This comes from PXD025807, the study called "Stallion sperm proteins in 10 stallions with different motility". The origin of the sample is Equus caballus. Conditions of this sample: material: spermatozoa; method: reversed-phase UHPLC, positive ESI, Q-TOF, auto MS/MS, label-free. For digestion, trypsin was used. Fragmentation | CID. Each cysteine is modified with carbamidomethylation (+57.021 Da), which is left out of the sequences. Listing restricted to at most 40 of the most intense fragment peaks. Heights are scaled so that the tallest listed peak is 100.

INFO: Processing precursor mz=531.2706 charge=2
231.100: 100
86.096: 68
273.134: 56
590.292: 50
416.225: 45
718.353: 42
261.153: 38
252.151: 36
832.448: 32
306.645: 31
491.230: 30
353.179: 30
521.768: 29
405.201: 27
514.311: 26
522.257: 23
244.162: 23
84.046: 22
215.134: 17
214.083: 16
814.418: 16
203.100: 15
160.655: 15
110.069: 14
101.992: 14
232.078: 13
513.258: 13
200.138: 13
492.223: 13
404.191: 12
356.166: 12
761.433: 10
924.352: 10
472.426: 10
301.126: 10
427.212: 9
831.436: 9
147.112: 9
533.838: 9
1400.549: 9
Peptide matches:
1. TEIQVSCPK - 0.99
Theoretical neutral mass: 1060.5223 Da; Matched intensity: 48%; Bonds covered: 7 of 8; Observed mass: 1060.527 Da; Order not fixed by the main ion series: T1-E2
Fragment ions: {"immonium E-H2O": 84.046, "immonium L/I": 86.096, "y1": 147.112, "a2": 203.100, "b2": 231.100, "y2": 244.162, "y3": 404.191, "y7(2+)": 416.225, "y4": 491.230, "p-H2O(2+)": 522.257, "y5": 590.292, "y6": 718.353, "y7-NH3": 814.418, "y7": 831.436}